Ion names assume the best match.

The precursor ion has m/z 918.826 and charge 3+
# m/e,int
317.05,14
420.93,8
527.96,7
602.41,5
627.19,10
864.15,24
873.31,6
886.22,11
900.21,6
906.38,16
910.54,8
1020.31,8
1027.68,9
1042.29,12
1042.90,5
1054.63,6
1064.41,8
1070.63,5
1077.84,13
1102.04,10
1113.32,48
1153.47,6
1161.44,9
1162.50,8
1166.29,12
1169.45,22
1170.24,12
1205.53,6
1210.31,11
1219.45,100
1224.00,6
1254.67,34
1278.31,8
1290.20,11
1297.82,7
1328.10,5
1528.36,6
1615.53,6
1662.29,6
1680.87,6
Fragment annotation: 317.05 y3; 627.19 b6; 864.15 b17++; 910.54 b9-H2O; 1027.68 y10; 1042.29 b20++; 1054.63 b11-H2O; 1064.41 y21++; 1077.84 b21++; 1113.32 b22++; 1161.44 b23-H2O++ or b23-NH3++; 1219.45 b24++; 1254.67 y12; 1278.31 y25++; 1328.10 y26++
Best candidate: VVAQQTPGFSGADLENLLNEAALVAAR, low
Neutral mass: 2753.456 Da

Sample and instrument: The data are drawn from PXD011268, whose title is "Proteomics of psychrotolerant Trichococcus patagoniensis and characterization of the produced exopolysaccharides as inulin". Derived from Trichococcus patagoniensis. Experimental condition: strain: DSM 18806T; material: cells; treatment: growth at 30 °C; extract: French press lysate, in-gel tryptic digest; fraction: gel slice a. The peptides come from proteins digested with trypsin. The spectra come from LTQ Orbitrap, and fragmentation was by CID. Fragment m/z values are accurate only to about 0.5.